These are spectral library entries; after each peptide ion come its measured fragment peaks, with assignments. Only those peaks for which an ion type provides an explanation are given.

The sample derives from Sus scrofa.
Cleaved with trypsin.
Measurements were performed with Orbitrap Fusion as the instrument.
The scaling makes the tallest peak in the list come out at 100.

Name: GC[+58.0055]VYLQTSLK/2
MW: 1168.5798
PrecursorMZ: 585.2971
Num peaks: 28
129.102 6 y1-H2O+
130.086 3 y1-NH3+
136.076 13 Y immonium
147.113 7 y1+
161.092 4 int. TS-CO
189.087 3 int. TS
191.049 41 a2+
219.043 45 b2+
235.144 12 int. VY-CO
242.150 3 int. LQ
249.160 3 int. YL-CO
260.198 4 y2+
263.140 5 int. VY
277.155 2 int. YL
318.112 22 b3+
347.230 10 y3+
426.748 3 y7++
448.278 14 y4+
453.183 4 a4+
481.175 3 b4+
558.327 5 y5-H2O+
559.311 8 y5-NH3+
576.332 24 y5+
689.420 60 y6+
834.469 4 y7-H2O+
835.460 3 y7-NH3+
852.483 100 y7+
951.551 26 y8+
Match probability: 99%

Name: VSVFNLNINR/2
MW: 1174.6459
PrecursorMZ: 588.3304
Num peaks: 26
120.080 11 F immonium
159.112 23 a2+
169.096 4 b2-H2O+
175.119 4 y1+
187.107 23 b2+
200.139 16 int. NL-CO
219.149 9 int. VF-CO
228.135 3 int. NL
247.145 5 int. VF
262.118 5 int. FN
268.165 38 b3-H2O+
289.159 12 y2+
361.186 3 int. VFN
402.246 10 y3+
433.241 4 b4+
445.747 6 y7++
495.283 4 y8++
516.288 41 y4+
530.262 7 b5-NH3+
629.373 30 y5+
726.387 4 y6-NH3+
743.416 72 y6+
873.452 7 y7-NH3+
890.483 100 y7+
989.549 25 y8+
1076.582 19 y9+
Match probability: 99%